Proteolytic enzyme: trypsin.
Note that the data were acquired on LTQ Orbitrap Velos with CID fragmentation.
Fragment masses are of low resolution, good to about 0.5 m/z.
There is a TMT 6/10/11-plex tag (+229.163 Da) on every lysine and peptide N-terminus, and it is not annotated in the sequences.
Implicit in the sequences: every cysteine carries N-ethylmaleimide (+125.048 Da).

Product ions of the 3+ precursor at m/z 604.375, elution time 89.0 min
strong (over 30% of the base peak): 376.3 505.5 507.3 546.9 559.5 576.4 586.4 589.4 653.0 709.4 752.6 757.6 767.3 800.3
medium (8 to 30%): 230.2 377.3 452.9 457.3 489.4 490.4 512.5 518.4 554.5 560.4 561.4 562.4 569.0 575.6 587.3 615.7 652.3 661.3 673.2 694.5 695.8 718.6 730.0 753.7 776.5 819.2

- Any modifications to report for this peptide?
  No modification to report.

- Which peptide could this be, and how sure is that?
  TLHLPIMGLVMK (99%)

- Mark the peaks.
  376.3 (y(1) +K), 507.3 (y(2) +M), 776.5 (y(5) +GLV), 559.5 (y(8) 2+ +PIM), 694.5 (b(4)), 452.9 (b(6) 2+ +PI), 518.4 (b(7) 2+ +M), 546.9 (b(8) 2+ +G), 653.0 (b(10) 2+ +LV), 718.6 (b(11) 2+ +M), 489.4 (y(2)-H2O), 490.4 (y(2)-NH3)

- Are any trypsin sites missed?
  No missed cleavages.

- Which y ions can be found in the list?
  y1, y2, y5 and y8.

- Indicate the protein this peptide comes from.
  Protein DENND6A (Dennd6a, Q8BH65), residues 219 to 230.

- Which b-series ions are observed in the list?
  b4, b6, b7, b8, b10 and b11.